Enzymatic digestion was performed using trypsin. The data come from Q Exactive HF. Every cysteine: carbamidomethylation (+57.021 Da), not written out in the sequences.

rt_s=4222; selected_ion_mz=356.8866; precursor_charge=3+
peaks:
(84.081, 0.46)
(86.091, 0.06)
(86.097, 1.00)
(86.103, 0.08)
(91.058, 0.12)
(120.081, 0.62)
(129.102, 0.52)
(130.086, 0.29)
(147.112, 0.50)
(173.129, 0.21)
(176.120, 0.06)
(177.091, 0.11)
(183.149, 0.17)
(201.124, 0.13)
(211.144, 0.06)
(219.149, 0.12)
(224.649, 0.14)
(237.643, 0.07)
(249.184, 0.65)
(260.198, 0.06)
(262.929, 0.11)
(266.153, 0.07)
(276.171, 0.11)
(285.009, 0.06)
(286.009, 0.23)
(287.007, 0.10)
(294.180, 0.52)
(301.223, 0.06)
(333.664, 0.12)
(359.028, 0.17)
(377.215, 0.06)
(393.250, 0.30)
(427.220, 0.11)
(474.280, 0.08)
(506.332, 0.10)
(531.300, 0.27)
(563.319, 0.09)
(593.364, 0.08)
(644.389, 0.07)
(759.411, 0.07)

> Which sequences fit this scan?
FKTVSLVFK (99%)

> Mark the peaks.
86.097 -> immonium L/I | 120.081 -> immonium F | 294.180 -> y2 | 129.102 -> y1-H2O | 147.112 -> y1 | 84.081 -> immonium K-NH3 | 393.250 -> y3 | 130.086 -> y1-NH3 | 173.129 -> int TV-CO | 201.124 -> int TV | 276.171 -> b2 | 506.332 -> y4 | 563.319 -> b5 | 593.364 -> y5 | 377.215 -> b3

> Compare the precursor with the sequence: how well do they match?
The deviation from the calculated m/z of 356.8866 is 0.0 ppm.